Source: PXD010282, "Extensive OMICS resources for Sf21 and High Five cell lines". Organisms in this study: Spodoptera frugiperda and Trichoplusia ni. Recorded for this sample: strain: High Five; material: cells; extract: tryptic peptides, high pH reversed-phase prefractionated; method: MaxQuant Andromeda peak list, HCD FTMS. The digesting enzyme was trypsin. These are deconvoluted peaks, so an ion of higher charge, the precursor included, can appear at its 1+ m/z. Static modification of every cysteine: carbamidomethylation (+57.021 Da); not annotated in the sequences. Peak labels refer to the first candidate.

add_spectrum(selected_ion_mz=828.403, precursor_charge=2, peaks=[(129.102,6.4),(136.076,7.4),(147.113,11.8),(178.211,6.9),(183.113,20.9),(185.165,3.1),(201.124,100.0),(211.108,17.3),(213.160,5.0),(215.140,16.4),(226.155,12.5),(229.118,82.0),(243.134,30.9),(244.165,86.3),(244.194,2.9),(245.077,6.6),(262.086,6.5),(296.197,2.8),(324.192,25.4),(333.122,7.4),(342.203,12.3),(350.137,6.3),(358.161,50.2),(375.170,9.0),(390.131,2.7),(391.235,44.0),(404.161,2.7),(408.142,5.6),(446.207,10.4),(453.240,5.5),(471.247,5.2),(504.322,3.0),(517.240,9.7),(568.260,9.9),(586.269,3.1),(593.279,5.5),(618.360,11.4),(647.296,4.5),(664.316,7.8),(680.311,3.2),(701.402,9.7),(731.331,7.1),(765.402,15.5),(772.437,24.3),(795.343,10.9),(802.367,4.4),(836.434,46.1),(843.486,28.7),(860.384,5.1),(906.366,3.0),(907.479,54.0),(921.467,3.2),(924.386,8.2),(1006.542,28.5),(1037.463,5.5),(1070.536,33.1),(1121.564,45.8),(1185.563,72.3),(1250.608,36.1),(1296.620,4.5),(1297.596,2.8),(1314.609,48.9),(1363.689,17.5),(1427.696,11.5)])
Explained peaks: none made
Candidates, best first: unassigned
Observed mass: 1654.791 Da